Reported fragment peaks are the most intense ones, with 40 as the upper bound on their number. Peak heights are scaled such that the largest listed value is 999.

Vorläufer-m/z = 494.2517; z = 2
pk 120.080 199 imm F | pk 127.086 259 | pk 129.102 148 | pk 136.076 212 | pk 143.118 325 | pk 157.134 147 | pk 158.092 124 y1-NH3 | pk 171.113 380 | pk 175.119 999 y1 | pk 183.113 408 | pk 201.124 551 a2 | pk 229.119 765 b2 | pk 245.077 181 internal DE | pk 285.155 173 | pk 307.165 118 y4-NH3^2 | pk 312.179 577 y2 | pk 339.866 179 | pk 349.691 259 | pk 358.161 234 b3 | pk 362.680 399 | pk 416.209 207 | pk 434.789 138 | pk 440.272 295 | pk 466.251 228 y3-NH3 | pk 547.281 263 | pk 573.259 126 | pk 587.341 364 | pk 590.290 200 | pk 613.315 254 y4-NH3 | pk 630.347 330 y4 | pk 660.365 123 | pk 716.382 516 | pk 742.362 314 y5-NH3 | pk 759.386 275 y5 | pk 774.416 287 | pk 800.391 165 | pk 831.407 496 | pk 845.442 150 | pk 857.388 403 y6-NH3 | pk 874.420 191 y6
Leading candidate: LDEFK(+43.01)HR, probability 0.50; else (+43.01)-LDEFKHR, probability 0.25
The fragments leave the site open.

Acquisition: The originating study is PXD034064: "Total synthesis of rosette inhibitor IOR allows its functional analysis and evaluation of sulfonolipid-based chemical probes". The study examines the function and protein binding partners of the bacterial sulfonolipid IOR-1A, an inhibitor of rosette formation in the choanoflagellate Salpingoeca rosetta. Synthetic photoaffinity IOR probes were applied to live cells or lysates of S. rosetta and of the bacteria Algoriphagus machipongonensis and Echinicola pacifica. After UV crosslinking, probe-bound proteins were enriched and identified by chemical proteomics. For digestion, trypsin was used.